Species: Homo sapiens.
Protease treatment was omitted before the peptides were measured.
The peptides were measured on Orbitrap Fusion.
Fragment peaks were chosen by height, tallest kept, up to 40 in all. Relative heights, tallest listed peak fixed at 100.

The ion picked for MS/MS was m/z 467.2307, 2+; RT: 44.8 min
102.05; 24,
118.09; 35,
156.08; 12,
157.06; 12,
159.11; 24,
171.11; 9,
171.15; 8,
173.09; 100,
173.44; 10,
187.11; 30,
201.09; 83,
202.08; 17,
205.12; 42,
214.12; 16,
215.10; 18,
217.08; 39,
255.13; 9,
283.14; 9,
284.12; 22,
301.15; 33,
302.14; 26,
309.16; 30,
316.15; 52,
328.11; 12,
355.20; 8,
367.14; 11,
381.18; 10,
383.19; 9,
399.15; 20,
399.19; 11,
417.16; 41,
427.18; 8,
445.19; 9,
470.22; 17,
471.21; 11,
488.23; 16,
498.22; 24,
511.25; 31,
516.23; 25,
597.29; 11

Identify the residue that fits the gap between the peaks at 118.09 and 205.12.
The observed gap, 87.03, agrees with the residue mass of serine (S), 87.03.

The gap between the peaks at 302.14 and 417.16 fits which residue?
The gap comes to 115.02. The residue that fits is aspartate (D), residue mass 115.03.

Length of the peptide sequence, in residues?
Residue count: 9.

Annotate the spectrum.
a2 = 173.09, b2 = 201.09, int TDV = 316.15, y2 = 205.12, b4 = 417.16, int TD = 217.08, y1 = 118.09, y3-H2O = 301.15, y2-H2O = 187.11, b3 = 302.14, b5 = 516.23, b5-H2O = 498.22, b3-H2O = 284.12, b4-H2O = 399.15, int DV = 215.10, int NS = 202.08, a5 = 488.23, int VN = 214.12, b6-H2O = 597.29, int ETDV = 445.19

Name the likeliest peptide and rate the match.
#1 AETDVVNSV, firm

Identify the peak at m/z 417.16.
mz=417.16; ion=b4; description=the first 4 residues (AETD), charge 1+

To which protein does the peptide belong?
Ankyrin repeat and MYND domain-containing protein 2 (ANKMY2, Q8IV38), residues 104 to 112.